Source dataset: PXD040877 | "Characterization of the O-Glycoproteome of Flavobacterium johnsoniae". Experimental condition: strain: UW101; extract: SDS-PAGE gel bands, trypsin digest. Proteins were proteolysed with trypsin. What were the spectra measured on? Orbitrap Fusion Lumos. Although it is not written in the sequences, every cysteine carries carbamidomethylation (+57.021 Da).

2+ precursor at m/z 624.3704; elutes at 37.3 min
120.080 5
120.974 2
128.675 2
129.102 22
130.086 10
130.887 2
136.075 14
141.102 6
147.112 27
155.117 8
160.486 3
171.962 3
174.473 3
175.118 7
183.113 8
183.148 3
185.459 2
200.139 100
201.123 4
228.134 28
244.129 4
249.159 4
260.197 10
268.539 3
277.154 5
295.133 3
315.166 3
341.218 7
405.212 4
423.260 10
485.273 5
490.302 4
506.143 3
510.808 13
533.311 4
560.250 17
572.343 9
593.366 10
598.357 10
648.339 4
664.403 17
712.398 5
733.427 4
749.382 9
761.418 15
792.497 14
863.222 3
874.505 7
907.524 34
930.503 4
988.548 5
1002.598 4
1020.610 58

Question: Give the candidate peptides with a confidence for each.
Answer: {"NILDKAGIYLK": "firm, 99%"}

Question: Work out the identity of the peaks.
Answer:
  200.14 a2
  1020.61 y9
  907.52 y8
  228.13 b2
  147.11 y1
  129.10 y1-H2O
  664.40 y6
  792.50 y7
  136.08 immonium Y
  510.81 y9++
  593.37 y5
  423.26 y3
  260.20 y2
  130.09 y1-NH3
  341.22 b3
  277.15 IY internal
  988.55 b9
  712.40 b7
  1002.60 y9-H2O
  244.13 DK internal
  249.16 IY-CO internal
  405.21 AGIY internal
  315.17 DKA internal

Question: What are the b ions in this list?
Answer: b2, b3, b7 and b9.

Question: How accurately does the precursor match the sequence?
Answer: The m/z should be 624.3715 in theory, so the error is -1.8 ppm.